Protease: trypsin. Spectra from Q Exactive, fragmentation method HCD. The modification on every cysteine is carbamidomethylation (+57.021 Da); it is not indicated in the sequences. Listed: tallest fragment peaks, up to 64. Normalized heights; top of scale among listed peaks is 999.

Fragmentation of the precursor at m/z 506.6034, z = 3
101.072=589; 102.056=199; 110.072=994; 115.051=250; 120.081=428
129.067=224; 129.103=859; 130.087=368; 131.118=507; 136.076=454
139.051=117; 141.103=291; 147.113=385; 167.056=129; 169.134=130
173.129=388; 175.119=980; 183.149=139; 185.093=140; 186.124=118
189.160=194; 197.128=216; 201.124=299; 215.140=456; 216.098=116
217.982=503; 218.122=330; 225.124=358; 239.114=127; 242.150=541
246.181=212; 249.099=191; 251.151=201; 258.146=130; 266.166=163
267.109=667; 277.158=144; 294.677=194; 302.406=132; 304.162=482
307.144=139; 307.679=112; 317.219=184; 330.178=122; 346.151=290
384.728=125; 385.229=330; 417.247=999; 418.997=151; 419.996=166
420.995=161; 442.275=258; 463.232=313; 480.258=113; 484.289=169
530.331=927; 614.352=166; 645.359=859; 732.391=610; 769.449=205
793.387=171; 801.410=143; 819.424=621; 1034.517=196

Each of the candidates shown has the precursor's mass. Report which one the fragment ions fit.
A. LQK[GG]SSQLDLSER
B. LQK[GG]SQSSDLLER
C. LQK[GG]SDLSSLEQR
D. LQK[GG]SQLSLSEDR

Candidate B: LQK[GG]SQSSDLLER. Tally of matched b and y ions: 6 for A, 10 for B, 4 for C and 5 for D.

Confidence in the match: confident, 99%
Peak annotations:
y1 175.119
y2 304.162
y3 417.247
y4 530.331
y5 645.359
y6 732.391
y7 819.424
y9 1034.517
b2 242.150
b3 484.289
y7-H2O 801.410
b2-NH3 225.124
b4-H2O++ 277.158
immonium Q 101.072
immonium E 102.056